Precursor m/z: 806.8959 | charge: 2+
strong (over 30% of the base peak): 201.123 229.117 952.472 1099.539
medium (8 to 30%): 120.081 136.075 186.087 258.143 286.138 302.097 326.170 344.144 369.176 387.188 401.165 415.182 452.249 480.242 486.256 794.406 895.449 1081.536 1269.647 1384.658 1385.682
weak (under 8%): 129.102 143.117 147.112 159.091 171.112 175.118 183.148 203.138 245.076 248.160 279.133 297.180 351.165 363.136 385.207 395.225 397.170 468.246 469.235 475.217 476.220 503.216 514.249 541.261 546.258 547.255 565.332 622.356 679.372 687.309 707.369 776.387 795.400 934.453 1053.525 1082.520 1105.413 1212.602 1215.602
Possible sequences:
1. VEDGIFGTS[+27.9949]GGIGFTK, probability 85%
2. something else, probability 15%
PTMs: formylation on S9
Formula: C72H109N17O25
Calculated mass: 1611.7781 Da
Share of listed intensity explained: 71%
Backbone bonds with an ion: 14 of 15
Order not shown by the fragments: V1-E2
Annotation: 147.112 -> y1; 248.160 -> y2; 395.225 -> y3; 452.249 -> y4; 565.332 -> y5; 622.356 -> y6; 679.372 -> y7; 794.406 -> y8; 895.449 -> y9; 952.472 -> y10; 1099.539 -> y11; 1269.647 -> y13; 1384.658 -> y14; 229.117 -> b2; 344.144 -> b3; 401.165 -> b4; 514.249 -> b5; 129.102 -> y1-H2O; 776.387 -> y8-H2O; 934.453 -> y10-H2O; 1081.536 -> y11-H2O; 1082.520 -> y11-NH3; 201.123 -> a2; 486.256 -> a5; 143.117 -> int GI-CO; 171.112 -> int GI; 245.076 -> int ED; 286.138 -> int DGI; 302.097 -> int EDG; 415.182 -> int EDGI; 120.081 -> imm F

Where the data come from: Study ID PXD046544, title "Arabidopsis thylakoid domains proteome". Species: Arabidopsis thaliana. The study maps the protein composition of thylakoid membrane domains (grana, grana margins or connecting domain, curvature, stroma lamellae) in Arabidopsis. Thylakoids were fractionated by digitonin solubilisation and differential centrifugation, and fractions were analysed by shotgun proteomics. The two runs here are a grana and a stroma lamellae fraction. Recorded for this sample: strain: Col-0; genotype: wild type; material: thylakoid grana fraction. Digested with trypsin. The instrument was Q Exactive, and the fragmentation method was HCD.